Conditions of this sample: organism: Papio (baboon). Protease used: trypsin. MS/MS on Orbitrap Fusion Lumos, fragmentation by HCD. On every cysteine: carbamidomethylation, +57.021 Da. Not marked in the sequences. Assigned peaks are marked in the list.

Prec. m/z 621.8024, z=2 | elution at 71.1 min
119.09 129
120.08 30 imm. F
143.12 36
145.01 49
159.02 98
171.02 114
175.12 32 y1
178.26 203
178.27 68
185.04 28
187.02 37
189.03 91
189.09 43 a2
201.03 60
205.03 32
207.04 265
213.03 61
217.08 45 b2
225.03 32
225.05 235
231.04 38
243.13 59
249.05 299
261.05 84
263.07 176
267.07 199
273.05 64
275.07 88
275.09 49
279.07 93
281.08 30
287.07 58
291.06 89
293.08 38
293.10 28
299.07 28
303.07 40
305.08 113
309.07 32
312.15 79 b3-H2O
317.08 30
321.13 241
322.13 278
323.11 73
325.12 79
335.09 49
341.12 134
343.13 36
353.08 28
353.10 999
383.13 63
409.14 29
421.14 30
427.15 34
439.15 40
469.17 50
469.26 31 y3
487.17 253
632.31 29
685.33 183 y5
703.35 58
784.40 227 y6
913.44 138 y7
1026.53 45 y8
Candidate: DTLEVSEFFR
Reliability: probable
Close rivals: none
PTMs: none; Chemical formula: C56H83N13O19; Calculated monoisotopic mass: 1241.5928 Da; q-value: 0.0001; Neutral mass: 1241.590 Da